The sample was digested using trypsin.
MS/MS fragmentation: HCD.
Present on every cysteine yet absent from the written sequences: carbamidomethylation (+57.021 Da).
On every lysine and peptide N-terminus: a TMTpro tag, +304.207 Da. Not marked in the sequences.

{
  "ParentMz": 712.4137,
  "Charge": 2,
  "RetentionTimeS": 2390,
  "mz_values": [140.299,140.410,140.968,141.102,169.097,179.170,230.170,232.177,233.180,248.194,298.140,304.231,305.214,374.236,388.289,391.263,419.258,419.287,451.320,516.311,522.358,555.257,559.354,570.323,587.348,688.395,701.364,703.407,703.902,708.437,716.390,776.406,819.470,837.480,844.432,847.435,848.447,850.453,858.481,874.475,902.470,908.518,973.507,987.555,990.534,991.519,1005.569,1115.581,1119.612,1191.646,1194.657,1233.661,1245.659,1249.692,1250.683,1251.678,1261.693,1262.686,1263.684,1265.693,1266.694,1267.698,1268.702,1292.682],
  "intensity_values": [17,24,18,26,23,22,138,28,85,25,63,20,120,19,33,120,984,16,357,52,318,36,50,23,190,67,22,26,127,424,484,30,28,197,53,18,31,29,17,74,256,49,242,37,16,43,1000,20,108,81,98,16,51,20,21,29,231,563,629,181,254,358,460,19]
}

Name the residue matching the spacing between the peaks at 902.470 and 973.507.
The residue mass of alanine (A) is 71.037, which matches the gap of 71.037.

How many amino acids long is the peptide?
7 residues long.

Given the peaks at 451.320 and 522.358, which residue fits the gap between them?
A gap of 71.038 fits alanine (A), residue mass 71.037.

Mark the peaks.
451.320: y(1) +K, 522.358: y(2) +A, 708.437: y(3) +W, 837.480: y(4) +E, 908.518: y(5) +A, 1005.569: y(6) +P, 419.258: b(1) +N, 516.311: b(2) +P, 587.348: b(3) +A, 716.390: b(4) +E, 902.470: b(5) +W, 973.507: b(6) +A, 819.470: y(4)-H2O, 987.555: y(6)-H2O, 570.323: b(3)-NH3, 391.263: a(1), 559.354: a(3), 688.395: a(4), 874.475: a(5), 703.407: parent-H2O^2, 703.902: parent-NH3^2, 141.102: internal-PA-CO, 169.097: internal-PA, 298.140: internal-PAE, 555.257: internal-PAEWA, 305.214: tag ion

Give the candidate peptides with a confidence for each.
NPAEWAK (99%)

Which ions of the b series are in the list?
b1, b2, b3, b4, b5 and b6.

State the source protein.
Serotransferrin (Tf, Q921I1), residues 566 to 572 (shared; other genes: 1).

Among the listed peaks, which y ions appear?
y1, y2, y3, y4, y5 and y6.

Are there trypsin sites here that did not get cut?
No site was missed.